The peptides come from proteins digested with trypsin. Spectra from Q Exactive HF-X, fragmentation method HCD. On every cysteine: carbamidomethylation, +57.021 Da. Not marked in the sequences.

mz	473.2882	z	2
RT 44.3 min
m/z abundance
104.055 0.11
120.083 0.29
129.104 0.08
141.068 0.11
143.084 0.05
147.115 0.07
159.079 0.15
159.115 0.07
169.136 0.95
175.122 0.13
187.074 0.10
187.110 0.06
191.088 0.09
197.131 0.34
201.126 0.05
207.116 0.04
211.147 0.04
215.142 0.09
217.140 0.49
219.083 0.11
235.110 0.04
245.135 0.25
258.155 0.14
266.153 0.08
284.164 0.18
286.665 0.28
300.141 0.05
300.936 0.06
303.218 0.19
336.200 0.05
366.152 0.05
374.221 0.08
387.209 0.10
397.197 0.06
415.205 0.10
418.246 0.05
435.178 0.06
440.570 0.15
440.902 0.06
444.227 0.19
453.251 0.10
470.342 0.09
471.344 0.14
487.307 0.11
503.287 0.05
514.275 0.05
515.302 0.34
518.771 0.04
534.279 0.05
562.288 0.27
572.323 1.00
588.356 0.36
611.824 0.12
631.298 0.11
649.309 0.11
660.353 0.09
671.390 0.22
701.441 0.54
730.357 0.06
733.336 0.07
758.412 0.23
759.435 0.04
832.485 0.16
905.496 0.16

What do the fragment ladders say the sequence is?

The precursor's neutral mass is 944.562 Da, given m/z 473.2882 and charge 2+.

The y-ion series, read from the C-terminus, with a start of 19.018 (water plus a proton):
y1 175.122: +156.104 = R
y3 374.221: +199.099 = tentatively A + Q, order unknown
y4 487.307: +113.086 = L/I
y5 588.356: +101.049 = T
y6 701.441: +113.085 = L/I
y7 832.485: +131.044 = M
Going from the last y ion to the whole peptide (MH+): 113.08 = L/I

From these steps alone: LMLTL[199.099]R. L = Leu or Ile.

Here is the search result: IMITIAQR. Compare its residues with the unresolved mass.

- AQ: calculated 199.096, observed 199.099
Total: 944.548 Da calculated, 944.562 Da from the precursor.

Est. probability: 99%
Ions assigned:
| m/z | ion |
|---|---|
| 104.055 | M immonium |
| 175.122 | y1 |
| 217.140 | a2 |
| 245.135 | b2 |
| 374.221 | y3 |
| 487.307 | y4 |
| 588.356 | y5 |
| 701.441 | y6 |
| 832.485 | y7 |
Probably co-isolated: VPVSMFSVGPDRK [z=3] - y1 147.115, b2 197.131, y2 303.218, y3 418.246, b5 514.275, y4 515.302, y5 572.323, y6 671.390, y8 905.496